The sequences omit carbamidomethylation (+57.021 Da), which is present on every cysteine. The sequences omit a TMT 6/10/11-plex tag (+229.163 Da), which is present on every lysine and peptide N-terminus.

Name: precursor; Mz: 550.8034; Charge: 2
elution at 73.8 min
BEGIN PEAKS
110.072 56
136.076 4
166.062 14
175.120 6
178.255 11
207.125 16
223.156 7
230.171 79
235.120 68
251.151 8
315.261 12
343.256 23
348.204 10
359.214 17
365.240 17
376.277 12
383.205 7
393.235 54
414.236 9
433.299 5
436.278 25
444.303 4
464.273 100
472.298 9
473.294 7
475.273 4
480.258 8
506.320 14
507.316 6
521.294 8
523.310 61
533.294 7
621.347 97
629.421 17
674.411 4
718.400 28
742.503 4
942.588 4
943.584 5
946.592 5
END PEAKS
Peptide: IYDPHIN
Match confidence: 0.80
Competing matches: none of these (confidence 0.20)
Observed mass: 1099.592 Da
Labelled peaks: 110.072 (immonium H); 136.076 (immonium Y); 230.171 (whole tag); 315.261 (a1); 343.256 (b1); 348.204 (internal-PHI); 383.205 (y3); 480.258 (y4); 506.320 (b2); 621.347 (b3); 718.400 (b4)

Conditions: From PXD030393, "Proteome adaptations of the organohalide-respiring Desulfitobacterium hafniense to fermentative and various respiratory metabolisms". Sample organism: Desulfitobacterium hafniense DCB-2. Sample details: strain: DCB-2; material: cells; extract: OFF-Gel peptide fraction; fraction: 04. The peptides come from proteins digested with trypsin. Tandem mass spectra were obtained on Orbitrap Fusion Lumos by means of HCD fragmentation.